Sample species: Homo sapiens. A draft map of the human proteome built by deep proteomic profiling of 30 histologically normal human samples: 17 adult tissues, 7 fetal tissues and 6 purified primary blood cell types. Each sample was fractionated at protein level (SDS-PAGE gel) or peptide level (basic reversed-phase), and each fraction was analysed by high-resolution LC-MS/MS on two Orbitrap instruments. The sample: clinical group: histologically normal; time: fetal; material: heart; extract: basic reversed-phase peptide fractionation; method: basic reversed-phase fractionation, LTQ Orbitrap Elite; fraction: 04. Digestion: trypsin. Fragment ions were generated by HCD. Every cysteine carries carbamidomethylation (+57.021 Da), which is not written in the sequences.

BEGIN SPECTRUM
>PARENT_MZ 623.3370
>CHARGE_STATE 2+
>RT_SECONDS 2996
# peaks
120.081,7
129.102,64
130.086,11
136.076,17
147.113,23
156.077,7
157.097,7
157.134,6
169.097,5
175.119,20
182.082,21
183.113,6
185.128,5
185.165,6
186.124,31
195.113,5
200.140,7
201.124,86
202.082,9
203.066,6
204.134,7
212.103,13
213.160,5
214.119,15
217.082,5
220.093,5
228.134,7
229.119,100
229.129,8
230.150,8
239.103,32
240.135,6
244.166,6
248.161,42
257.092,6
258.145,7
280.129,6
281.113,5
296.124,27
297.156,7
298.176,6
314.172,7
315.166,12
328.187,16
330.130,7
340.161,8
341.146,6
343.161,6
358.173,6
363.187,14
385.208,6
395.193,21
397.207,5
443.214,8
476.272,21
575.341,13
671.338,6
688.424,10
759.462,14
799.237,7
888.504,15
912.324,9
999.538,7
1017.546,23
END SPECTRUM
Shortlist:
1. (+43.01)-GKEEALVLDTK | near certain, 99%
Modified residues: carbamylation on the N-terminus; Elemental formula: C53H92N14O20; Monoisotopic mass: 1244.6612 Da; Precursor error: -1.4 ppm; Explained intensity: 38%; Bond coverage: 9 of 10; Protein match: Protein unc-45 homolog B (UNC45B, Q8IWX7); Position in protein: 262-272; Taxon: Homo sapiens; Residues the ladder does not order: G1-K2
Peak labels: 129.102 (y1-H2O); 130.086 (y1-NH3); 147.113 (y1); 212.103 (b2-NH3); 229.129 (b2); 230.150 (y2-H2O); 248.161 (y2); 314.172 (internal EAL); 328.187 (internal VLD); 330.130 (internal EEA); 340.161 (b3-H2O); 341.146 (b3-NH3); 358.173 (b3); 363.187 (y3); 443.214 (internal EEAL); 476.272 (y4); 575.341 (y5); 671.338 (b6); 688.424 (y6); 759.462 (y7); 888.504 (y8); 999.538 (y9-H2O); 1017.546 (y9)